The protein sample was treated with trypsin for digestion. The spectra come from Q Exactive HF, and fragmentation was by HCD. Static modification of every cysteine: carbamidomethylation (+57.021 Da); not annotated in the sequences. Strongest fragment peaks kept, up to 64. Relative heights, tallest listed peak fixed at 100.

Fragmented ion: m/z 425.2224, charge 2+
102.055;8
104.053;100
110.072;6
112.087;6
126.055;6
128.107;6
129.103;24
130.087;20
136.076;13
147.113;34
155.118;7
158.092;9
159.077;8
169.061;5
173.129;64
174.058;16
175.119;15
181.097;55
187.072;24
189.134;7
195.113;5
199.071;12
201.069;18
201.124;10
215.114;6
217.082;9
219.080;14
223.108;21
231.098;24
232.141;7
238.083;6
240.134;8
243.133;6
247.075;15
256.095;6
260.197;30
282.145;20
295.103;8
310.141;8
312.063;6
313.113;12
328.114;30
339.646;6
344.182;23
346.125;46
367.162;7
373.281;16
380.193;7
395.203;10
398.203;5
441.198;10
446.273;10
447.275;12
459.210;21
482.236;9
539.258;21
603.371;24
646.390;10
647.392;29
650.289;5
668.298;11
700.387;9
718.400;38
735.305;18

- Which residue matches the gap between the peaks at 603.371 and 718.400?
  The gap amounts to 115.029; the matching residue is aspartate (D) at residue mass 115.027.

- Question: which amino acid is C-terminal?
  That is lysine (K).

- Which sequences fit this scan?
  MDTELLK
Assignment confidence: good
Could also be: n/a

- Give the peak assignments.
  - y1, 147.113
- y2, 260.197
- y3, 373.281
- y5, 603.371
- y6, 718.400
- b2, 247.075
- y1-18, 129.103
- y1-17, 130.087
- y6-18, 700.387
- a2, 219.080
- int. DTE-18, 328.114
- int. TEL, 344.182
- int. DTE, 346.125
- int. DTEL, 459.210
- imm(E), 102.055
- imm(M), 104.053

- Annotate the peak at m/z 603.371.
  m/z 603.371: y5, the last 5 residues (TELLK), charge 1+.

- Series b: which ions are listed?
  b2.

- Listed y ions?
  y1, y2, y3, y5 and y6.